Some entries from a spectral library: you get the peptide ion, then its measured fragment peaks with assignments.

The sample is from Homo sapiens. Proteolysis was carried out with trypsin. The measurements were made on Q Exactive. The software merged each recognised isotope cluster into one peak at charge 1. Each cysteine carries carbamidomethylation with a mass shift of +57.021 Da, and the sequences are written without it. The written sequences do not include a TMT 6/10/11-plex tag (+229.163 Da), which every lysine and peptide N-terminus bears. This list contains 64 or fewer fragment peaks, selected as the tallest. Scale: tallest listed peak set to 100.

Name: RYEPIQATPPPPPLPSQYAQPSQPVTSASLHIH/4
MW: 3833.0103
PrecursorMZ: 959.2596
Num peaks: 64
110.071 7 immonium H
136.075 6 y3^3
138.055 15
156.076 4 y1
168.065 11
169.133 3
185.091 4 int. PS
195.113 2 int. PP
202.118 4
204.086 13
216.097 2 int. SQ
223.155 3
230.170 5 cleaved tag
251.150 8 y2-H2O
264.134 2
274.091 4
295.139 18 int. PSQ-H2O
313.150 21 int. PSQ
377.254 8
386.272 3 b1
391.219 2
394.912 2
405.248 12 int. PPPL
406.219 5 y3
429.576 2
438.233 3
462.260 3
502.300 8 int. PPPPL
544.809 3
547.252 4 int. PSQYA
587.328 3
599.355 21 int. PPPPPL
620.342 3 int. PPLPSQ
643.357 11 b9^2
677.372 2 y6
678.374 3 b3
718.915 2
793.416 6
865.452 8 y8
880.007 3
888.510 3 b5
906.498 3
1016.571 24 b6
1061.575 41 y10
1079.551 3
1105.563 7
1144.628 18
1160.657 29 a8
1170.643 74 b8-H2O
1188.655 100 b8
1204.080 2
1218.640 3
1241.680 15
1267.698 23 b9-H2O
1273.663 4
1373.710 30 y13
1382.759 33 b10
1410.201 2
1479.814 31 b11
1576.863 16 b12
1760.008 4
1786.999 32 b14
2008.959 2
2177.346 3
Confidence: 0.99